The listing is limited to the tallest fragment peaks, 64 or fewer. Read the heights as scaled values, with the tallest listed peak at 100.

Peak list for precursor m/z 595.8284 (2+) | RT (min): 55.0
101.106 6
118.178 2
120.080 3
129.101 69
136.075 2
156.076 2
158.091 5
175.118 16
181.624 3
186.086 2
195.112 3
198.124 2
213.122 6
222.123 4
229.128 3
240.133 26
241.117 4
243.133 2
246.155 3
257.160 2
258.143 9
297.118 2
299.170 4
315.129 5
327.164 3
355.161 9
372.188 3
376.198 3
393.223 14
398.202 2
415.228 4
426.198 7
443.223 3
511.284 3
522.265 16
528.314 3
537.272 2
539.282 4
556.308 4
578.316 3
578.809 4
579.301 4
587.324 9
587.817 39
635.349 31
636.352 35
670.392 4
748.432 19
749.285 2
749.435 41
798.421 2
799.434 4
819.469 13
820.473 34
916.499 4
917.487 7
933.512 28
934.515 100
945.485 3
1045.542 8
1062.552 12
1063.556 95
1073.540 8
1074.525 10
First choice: KENALLEFAR
Confidence in the match: 0.99
Mods: none
Chemical formula: C53H87N15O16
Theoretical neutral mass: 1189.6455 Da
Cleavages seen: 9 of 9
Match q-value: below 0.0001
Neutral mass: 1189.642 Da
What each peak is: 101.106 = a(1), 120.080 = immonium F, 158.091 = y(1)-NH3, 175.118 = y(1), 229.128 = y(2)-NH3, 240.133 = b(2)-H2O, 241.117 = b(2)-NH3, 246.155 = y(2), 258.143 = b(2), 297.118 = internal-ENA-H2O, 299.170 = internal-NAL, 315.129 = internal-ENA, 355.161 = b(3)-NH3, 372.188 = b(3), 376.198 = y(3)-NH3, 393.223 = y(3), 415.228 = a(4), 426.198 = b(4)-NH3, 443.223 = b(4), 522.265 = y(4), 528.314 = a(5), 539.282 = b(5)-NH3, 556.308 = b(5), 635.349 = y(5), 748.432 = y(6), 819.469 = y(7), 933.512 = y(8), 1062.552 = y(9)

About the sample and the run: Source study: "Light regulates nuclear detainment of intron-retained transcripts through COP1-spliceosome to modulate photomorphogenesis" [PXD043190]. Species: Arabidopsis thaliana. Protein digestion was performed with trypsin. How were the spectra acquired? On Orbitrap Fusion, using HCD.